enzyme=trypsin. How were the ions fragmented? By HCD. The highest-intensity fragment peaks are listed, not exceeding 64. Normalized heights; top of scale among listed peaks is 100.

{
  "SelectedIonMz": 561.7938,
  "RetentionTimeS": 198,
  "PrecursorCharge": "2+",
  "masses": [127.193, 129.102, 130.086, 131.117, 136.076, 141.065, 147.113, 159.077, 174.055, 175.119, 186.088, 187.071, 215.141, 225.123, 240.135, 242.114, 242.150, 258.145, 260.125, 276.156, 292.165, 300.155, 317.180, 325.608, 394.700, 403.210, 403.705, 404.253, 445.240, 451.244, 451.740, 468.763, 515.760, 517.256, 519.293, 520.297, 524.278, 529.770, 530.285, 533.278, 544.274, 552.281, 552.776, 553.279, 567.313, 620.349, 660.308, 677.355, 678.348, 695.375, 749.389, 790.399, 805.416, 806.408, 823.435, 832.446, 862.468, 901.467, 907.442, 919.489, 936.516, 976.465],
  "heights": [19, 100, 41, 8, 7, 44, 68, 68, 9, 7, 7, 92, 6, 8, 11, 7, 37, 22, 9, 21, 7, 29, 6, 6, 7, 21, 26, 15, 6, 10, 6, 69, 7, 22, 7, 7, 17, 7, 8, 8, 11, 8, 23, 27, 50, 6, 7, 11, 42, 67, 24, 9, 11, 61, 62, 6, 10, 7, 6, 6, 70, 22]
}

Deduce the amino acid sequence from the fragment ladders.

The precursor at m/z 561.7938 with charge 2+ has a neutral mass of 1121.573 Da.

Reading from the C-terminal end, the y series starts at water plus a proton (19.018):
y1 147.113: +128.095 = K
y2 276.156: +129.043 = E
y3 404.253: +128.097 = K
y4 567.313: +163.060 = Y
y5 695.375: +128.062 = Q
y6 823.435: +128.060 = Q
y7 936.516: +113.081 = L/I
The gap from the last y ion to the whole peptide (MH+) is 186.06, which corresponds to tentatively W, or A + D, or E + G, order unknown

b series (read from the N-terminus; start 1.007, a proton):
b? 187.071: +186.064 = tentatively W, or A + D, or E + G, order unknown
b? 300.155: +113.084 = L/I
b? 976.465: +676.310 = a gap of unknown composition
Between the last b ion and the whole peptide (MH+ - H2O): 128.10 = K

Putting the steps together: {186.064}LQQYKEK. This is not a full sequence. Read L as L or I.

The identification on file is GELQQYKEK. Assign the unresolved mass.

- GE: calculated 186.064, observed 186.064
Total: 1121.572 Da calculated, 1121.573 Da from the precursor.

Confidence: 99%
Assigned peaks:
129.102	y1-H2O
130.086	y1-NH3
136.076	imm. Y
147.113	y1
159.077	a2
187.071	b2
242.150	internal LQ
258.145	y2-H2O
276.156	y2
292.165	internal YK
300.155	b3
403.210	y6-H2O^2
403.705	y6-NH3^2
404.253	y3
468.763	y7^2
524.278	y8-H2O^2
533.278	y8^2
553.279	parent-NH3^2
567.313	y4
677.355	y5-H2O
678.348	y5-NH3
695.375	y5
805.416	y6-H2O
806.408	y6-NH3
823.435	y6
919.489	y7-NH3
936.516	y7
976.465	b8